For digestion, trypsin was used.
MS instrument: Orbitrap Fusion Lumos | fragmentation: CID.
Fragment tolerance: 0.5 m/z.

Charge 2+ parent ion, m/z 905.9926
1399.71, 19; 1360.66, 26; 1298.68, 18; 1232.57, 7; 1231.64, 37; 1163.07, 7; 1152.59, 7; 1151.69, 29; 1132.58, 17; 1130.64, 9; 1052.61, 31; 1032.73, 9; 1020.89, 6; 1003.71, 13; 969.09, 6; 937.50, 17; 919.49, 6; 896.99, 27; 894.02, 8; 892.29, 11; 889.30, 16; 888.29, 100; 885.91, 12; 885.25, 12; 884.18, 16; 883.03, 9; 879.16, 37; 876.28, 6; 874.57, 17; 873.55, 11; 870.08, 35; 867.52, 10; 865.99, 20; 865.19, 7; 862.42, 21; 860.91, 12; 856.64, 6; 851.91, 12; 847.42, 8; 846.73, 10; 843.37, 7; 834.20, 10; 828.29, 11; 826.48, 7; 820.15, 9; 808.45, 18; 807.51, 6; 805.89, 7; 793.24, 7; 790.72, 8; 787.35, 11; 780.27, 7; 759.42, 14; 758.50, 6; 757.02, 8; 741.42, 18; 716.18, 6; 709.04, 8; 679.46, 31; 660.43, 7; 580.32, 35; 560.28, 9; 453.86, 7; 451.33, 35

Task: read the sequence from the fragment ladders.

Charge 2+ and m/z 905.9926 put the neutral mass of the precursor at 1809.971 Da.

y series, C-terminal residue first, counted from water plus a proton (19.018):
y1 451.33: +432.31 = K(+304.21)
y2 580.32: +128.99 = E
y3 679.46: +99.14 = V
y4 808.45: +128.99 = E
y5 937.50: +129.05 = E
y6 1052.61: +115.11 = D
y7 1151.69: +99.08 = V
y8 1298.68: +146.99 = F
y9 1399.71: +101.03 = T
The gap from the last y ion to the whole peptide (MH+) is 411.27, which corresponds to a gap of unknown composition

Beginning at a proton (1.007), read the b ions from the N-terminus:
b(n) 660.43: +659.42 = a gap of unknown composition
b(n) 759.42: +98.99 = V
b(n) 874.57: +115.15 = D
b(n) 1132.58: +258.01 = perhaps E + E
b(n) 1231.64: +99.06 = V
b(n) 1360.66: +129.02 = E
Going from the last b ion to the whole peptide (MH+ minus water): 432.31 = K(+304.21)

These singly charged ions give only part of the sequence: [gap 411.27]TFVDEEVEK[+304.2071].

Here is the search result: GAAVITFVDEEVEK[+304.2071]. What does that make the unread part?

411.27: GAAVI, 411.248 by calculation
The whole peptide comes to 1809.968 Da, against 1809.971 measured.

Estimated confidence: 99%
Peak annotations: [(451.33, "y1"), (580.32, "y2"), (660.43, "b7"), (679.46, "y3"), (741.42, "b8-H2O"), (757.02, "y10++"), (759.42, "b8"), (808.45, "y4"), (874.57, "b9"), (896.99, "p-H2O++"), (919.49, "y5-H2O"), (937.50, "y5"), (1052.61, "y6"), (1132.58, "b11"), (1151.69, "y7"), (1152.59, "y7 iso1"), (1231.64, "b12"), (1232.57, "b12 iso1"), (1298.68, "y8"), (1360.66, "b13"), (1399.71, "y9")]